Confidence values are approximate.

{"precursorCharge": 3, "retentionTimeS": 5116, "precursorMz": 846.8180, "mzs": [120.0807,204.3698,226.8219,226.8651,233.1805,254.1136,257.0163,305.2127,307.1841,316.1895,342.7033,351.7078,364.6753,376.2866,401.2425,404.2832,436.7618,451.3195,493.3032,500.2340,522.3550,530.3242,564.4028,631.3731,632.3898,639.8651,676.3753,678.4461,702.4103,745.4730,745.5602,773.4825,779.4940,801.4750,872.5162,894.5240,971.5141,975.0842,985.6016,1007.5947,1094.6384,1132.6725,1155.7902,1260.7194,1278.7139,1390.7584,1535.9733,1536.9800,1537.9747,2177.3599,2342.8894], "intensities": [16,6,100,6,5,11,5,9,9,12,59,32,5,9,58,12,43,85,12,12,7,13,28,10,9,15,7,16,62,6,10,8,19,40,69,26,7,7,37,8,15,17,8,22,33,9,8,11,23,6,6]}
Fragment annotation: y1 +K(+304.21) at 451.3195 | y2 +L at 564.4028 | y3 +N at 678.4461 | y4 +T at 779.4940 | y5 +D at 894.5240 | y6 +L at 1007.5947 | y7 +S at 1094.6384 | y9 +PS at 1278.7139 | y9^2+ at 639.8651 | b2 +(+304.21)-PQ at 530.3242 | b3 +T at 631.3731 | b4 +A at 702.4103 | b5 +V at 801.4750 | b6 +A at 872.5162 | b7 +L at 985.6016 | b8 +F at 1132.6725 | b9 +Q at 1260.7194 | a5 at 773.4825 | internal-PSSLD at 500.2340 | Imm-F at 120.0807 | whole tag at 305.2127
Leading candidate: (+304.21)-PQTAVALFQPSSLDTNLK(+304.21)
How sure: 99%
Formula: C102[13C]14H190N24[15N]4O34 | Precursor mass error: -1.1 ppm | Cleavages seen: 15 of 17 | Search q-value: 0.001 | From protein: Uncharacterized protein (Bd3774, Q6MGZ1) | Order taken from the database: P1-Q2, P10-S11

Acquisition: The proteins were cleaved with trypsin. Run on Orbitrap Fusion Lumos.